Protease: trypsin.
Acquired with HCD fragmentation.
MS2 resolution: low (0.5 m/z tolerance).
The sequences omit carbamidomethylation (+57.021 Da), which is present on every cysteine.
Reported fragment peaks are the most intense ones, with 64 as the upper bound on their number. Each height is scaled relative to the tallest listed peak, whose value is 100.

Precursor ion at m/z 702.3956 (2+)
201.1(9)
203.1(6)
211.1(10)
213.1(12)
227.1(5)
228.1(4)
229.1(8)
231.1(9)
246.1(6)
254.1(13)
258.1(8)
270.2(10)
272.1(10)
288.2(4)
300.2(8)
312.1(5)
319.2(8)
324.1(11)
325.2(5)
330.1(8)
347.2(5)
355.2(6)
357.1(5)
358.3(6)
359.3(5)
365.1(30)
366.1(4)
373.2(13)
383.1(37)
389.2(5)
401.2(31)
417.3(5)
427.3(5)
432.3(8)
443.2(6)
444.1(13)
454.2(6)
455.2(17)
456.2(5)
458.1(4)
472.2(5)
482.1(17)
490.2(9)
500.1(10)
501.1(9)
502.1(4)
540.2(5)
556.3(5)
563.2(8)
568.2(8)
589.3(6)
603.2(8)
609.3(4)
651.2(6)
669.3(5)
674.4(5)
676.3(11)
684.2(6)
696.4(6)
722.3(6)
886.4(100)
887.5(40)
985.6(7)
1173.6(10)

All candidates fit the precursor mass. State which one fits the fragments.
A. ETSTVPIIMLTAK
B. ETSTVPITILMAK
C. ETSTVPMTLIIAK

A fits best. Totals of matched b and y ions: 9 for A, 6 for B and 6 for C.

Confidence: high
Fragment assignments: 319.2 is y3+, 432.3 is y4+, 563.2 is y5+, 676.3 is y6+, 886.4 is y8+, 985.6 is y9+, 1173.6 is y11+, 231.1 is b2+, 201.1 is y2-NH3+, 213.1 is b2-H2O+, 401.2 is b4-H2O+, 500.1 is b5-H2O+, 203.1 is a2+, 490.2 is a5+, 887.5 is y8+ isotope